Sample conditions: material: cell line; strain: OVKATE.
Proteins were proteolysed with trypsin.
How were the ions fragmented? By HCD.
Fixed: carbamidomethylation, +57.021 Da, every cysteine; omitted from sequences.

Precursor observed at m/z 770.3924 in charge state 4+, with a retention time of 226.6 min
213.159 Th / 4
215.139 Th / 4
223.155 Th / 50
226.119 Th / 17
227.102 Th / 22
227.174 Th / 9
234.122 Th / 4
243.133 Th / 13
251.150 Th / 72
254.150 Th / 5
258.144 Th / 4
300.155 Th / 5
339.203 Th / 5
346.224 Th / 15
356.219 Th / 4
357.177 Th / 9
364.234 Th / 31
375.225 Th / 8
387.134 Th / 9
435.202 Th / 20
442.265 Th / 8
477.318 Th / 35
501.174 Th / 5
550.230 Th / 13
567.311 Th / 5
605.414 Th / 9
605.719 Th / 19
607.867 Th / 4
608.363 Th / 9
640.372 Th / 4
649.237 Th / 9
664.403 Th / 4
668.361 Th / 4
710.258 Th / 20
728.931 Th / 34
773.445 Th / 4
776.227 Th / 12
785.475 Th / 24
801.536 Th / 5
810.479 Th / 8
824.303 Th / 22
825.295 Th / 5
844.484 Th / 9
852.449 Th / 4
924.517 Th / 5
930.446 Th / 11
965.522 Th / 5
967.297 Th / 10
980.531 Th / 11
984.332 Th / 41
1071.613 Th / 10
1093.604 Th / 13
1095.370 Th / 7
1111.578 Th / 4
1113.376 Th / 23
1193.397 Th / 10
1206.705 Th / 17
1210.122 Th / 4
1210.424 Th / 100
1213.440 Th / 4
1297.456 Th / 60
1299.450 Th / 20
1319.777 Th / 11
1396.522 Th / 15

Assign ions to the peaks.
435.202,y3
550.230,y4
710.258,y5
824.303,y6
984.332,y7
1113.376,y8
1210.424,y9
605.719,y9++
1297.456,y10
649.237,y10++
1396.522,y11
251.150,b2
364.234,b3
477.318,b4
605.414,b5
801.536,b7
607.867,b12++
664.403,b13++
728.931,b14++
785.475,b15++
258.144,y2-NH3
967.297,y7-NH3
1095.370,y8-H2O
1193.397,y9-NH3
346.224,b3-H2O
223.155,a2
213.159,internal LV
215.139,internal LE-CO
227.102,internal PE
227.174,internal II
243.133,internal LE
254.150,internal PVG
300.155,internal DAL
356.219,internal LEL
357.177,internal LGDA
387.134,internal PEC
501.174,internal PECN

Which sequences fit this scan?
HIIIKPVGLGDALELLVSPECNCDCQK
Match confidence: high, 99%
Other possibilities: none close

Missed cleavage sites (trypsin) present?
No missed sites.

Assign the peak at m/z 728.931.
Ion: b14++. m/z: 728.931. Corresponds to the first 14 residues (HIIIKPVGLGDALE), charge 2+.

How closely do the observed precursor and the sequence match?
+1.8 ppm, based on a calculated m/z of 770.3910.

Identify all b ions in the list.
b2, b3, b4, b5, b7, b12, b13, b14 and b15.